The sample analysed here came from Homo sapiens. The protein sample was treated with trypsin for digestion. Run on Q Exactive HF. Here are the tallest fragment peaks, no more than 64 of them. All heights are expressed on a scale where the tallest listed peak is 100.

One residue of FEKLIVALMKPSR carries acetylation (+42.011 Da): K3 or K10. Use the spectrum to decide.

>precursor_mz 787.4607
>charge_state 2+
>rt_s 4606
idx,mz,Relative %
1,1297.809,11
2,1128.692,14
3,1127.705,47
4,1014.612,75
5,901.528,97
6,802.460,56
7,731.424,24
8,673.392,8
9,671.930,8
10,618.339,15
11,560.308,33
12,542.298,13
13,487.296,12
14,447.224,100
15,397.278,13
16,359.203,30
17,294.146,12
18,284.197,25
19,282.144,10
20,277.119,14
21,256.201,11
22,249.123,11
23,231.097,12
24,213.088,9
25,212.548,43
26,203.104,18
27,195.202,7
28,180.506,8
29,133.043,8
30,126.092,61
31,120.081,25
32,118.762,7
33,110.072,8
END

Looking at b3 at 447.224, y8 at 901.528 and y9 at 1014.612, the match is with K3, not with K10. K3 bears the modification, and the peptide is FEK[Acetyl]LIVALMKPSR.

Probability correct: 99%
Fragment ions: y3 +PSR = 359.203, y4 +K = 487.296, y5 +M = 618.339, y6 +L = 731.424, y7 +A = 802.460, y8 +V = 901.528, y9 +I = 1014.612, y10 +L = 1127.705, y11 +K[Acetyl] = 1297.809, b2 +FE = 277.119, b3 +K[Acetyl] = 447.224, b4 +L = 560.308, b5 +I = 673.392, b4-H2O = 542.298, a2 = 249.123, internal-K[Acetyl]L-CO = 256.201, internal-K[Acetyl]L = 284.197, internal-K[Acetyl]LI = 397.278, imm F = 120.081, imm K(ac)-NH3 = 126.092